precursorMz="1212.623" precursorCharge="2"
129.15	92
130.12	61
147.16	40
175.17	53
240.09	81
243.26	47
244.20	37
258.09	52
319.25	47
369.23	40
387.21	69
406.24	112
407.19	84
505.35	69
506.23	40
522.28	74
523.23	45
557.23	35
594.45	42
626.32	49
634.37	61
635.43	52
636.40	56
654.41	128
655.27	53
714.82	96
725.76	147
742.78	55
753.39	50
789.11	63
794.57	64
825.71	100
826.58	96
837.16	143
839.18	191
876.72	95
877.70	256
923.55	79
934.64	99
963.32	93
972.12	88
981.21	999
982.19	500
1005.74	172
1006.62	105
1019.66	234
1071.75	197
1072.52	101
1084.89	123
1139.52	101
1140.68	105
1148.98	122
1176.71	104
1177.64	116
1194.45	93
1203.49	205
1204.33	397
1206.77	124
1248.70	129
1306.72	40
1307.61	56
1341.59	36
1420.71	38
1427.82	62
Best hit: no confident match
Measured neutral mass: 2423.231 Da

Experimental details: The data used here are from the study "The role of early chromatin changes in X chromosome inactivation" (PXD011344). The sample originates from Mus musculus. Sample conditions: strain: TX1072 female embryonic stem cell line or derived clone; material: embryonic stem cell nuclear extract; extract: anti-FLAG immunoprecipitation, on-bead digest. For digestion, trypsin was used. Fragmentation by HCD; spectra measured on Orbitrap Fusion. Low-resolution MS/MS; allow 0.5 m/z on fragment masses.